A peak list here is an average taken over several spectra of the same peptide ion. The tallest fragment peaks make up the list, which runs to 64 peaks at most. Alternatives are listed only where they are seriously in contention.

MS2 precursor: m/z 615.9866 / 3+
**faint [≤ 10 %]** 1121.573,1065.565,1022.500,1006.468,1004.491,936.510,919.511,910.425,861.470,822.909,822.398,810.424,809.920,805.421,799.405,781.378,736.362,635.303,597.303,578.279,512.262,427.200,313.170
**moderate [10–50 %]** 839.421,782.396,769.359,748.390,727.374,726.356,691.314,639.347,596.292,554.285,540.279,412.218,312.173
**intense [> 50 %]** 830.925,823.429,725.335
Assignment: GQPPVSNTEIPSVIDHR
How sure: very high
PTMs: none
Elemental formula: C79H128N24O27
Matched intensity: 65%
Order not shown by the fragments: G1-Q2, P4-T8, P11-S12, H16-R17
Identified fragments:
- y2 +HR, 312.173
- y3 +D, 427.200
- y4 +I, 540.279
- y5 +V, 639.347
- y7 +PS, 823.429
- y7²⁺, 412.218
- y8 +I, 936.510
- y9 +E, 1065.565
- y14²⁺, 782.396
- y15²⁺ +P, 830.925
- y15³⁺, 554.285
- b8, 781.378
- b9 +E, 910.425
- y7-H2O, 805.421
- y15-NH3²⁺, 822.398
- b10-NH3, 1006.468
- internal-PSVID, 512.262
- internal-PPVSNT, 596.292
- internal-PPVSNT 13C, 597.303
- y15-NH3²⁺ 13C, 822.909

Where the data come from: The biological material was derived from Zea mays. Dissociation method: CID.